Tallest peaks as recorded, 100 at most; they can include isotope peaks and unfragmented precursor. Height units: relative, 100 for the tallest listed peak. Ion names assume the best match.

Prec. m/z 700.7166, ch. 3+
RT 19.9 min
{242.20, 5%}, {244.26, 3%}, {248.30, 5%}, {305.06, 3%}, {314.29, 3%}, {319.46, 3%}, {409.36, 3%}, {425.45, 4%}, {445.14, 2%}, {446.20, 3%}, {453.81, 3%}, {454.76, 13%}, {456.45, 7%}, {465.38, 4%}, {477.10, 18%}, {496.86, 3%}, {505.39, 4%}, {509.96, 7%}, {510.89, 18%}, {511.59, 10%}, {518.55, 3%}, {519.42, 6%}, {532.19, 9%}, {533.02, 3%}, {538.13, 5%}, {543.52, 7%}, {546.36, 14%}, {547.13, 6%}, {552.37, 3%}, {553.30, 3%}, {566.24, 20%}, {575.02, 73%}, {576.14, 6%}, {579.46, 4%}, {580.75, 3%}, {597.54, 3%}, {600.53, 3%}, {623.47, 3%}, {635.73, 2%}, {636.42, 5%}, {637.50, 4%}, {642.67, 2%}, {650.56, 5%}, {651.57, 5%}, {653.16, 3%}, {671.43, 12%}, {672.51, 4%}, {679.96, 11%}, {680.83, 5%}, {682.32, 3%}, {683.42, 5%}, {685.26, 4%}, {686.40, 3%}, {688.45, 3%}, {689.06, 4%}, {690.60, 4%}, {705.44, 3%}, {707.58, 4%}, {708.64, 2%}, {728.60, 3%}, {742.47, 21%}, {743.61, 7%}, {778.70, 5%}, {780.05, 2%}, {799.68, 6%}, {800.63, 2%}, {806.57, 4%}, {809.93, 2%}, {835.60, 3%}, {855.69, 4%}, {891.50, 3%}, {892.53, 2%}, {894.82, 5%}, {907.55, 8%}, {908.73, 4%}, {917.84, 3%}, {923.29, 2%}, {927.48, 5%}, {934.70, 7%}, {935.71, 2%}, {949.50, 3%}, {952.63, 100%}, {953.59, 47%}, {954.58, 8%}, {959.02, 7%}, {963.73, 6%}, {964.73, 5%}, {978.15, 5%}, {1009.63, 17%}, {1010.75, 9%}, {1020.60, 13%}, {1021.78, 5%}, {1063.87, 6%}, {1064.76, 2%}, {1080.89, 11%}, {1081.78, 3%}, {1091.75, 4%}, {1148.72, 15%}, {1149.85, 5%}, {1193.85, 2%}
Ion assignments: 248.30 is y2 +TK, 456.45 is y4 +HA, 671.43 is y6 +QS, 742.47 is y7 +A, 952.63 is y9 +PL, 477.10 is y9(2+), 1193.85 is y11 +IQ, 314.29 is b2 +(+57.02)-KK, 636.42 is b5 +GQH, 707.58 is b6 +A, 907.55 is b8 +AE, 1020.60 is b9 +I, 510.89 is b9(2+), 1148.72 is b10 +Q, 575.02 is b10(2+), 623.47 is b11(2+) +P, 679.96 is b12(2+) +L, 566.24 is b10-18(2+) or b10-17(2+), 672.51 is y6+i, 708.64 is b6+i, 743.61 is y7+i, 908.73 is b8+i, 953.59 is y9+i, 1021.78 is b9+i, 1149.85 is b10+i
Candidate: (+57.02)-KKGQHAAEIQPLAQSHATK
Chance of being right: 45%
Not ruled out: KK(+57.02)GQHAAEIQPLAQSHATK 10%; KKGQH(+57.02)AAEIQPLAQSHATK 10%; K(+57.02)KGQHAAEIQPLAQSHATK 5%
The doubt is over which residue is modified.

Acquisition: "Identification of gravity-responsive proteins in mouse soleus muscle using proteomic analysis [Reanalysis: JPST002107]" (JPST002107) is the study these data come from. Sample source (organism): Mus musculus. Cleavage enzyme: trypsin. Setup: LTQ Orbitrap Elite, CID. Fragment tolerance: 0.5 m/z.